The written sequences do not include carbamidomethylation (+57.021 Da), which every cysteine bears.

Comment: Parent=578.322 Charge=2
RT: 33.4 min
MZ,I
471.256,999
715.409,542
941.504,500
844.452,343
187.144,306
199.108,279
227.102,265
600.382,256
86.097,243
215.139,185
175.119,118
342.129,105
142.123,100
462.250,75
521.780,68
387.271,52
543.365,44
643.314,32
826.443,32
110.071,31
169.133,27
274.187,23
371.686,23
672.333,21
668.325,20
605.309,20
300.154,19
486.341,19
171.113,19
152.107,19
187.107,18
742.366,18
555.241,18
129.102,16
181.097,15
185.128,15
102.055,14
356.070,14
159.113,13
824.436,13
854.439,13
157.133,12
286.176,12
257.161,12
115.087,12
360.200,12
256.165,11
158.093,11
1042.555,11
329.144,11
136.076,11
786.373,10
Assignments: y1 = 175.119 | y2 = 274.187 | y3 = 387.271 | y4 = 486.341 | y5 = 543.365 | y6 = 600.382 | y7 = 715.409 | y8 = 844.452 | y9 = 941.504 | y9^2+ = 471.256 | y10 = 1042.555 | y10^2+ = 521.780 | b2 = 215.139 | y1-NH3 = 158.093 | y2-NH3 = 257.161 | y8-H2O = 826.443 | y9-H2O^2+ = 462.250 | a2 = 187.144 | int TP-CO = 171.113 | int TP-H2O = 181.097 | int TP = 199.108 | int PE = 227.102 | int DGGV = 329.144 | int PED = 342.129 | int PEDGGV = 555.241 | immonium L/I = 86.097 | immonium E = 102.055
Peptide matches:
1) ITPEDGGVIVR (confidence 99%)
Mods: none
Calculated mass: 1154.6295 Da
Intensity explained: 90%
Cleavages seen: 10 of 10
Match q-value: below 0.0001
Taxon: Frankia alni
Residues whose order the peaks leave open: none

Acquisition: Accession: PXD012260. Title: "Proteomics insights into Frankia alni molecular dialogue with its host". The sample comes from Frankia alni ACN14a. Digested with trypsin. Measured on Q Exactive.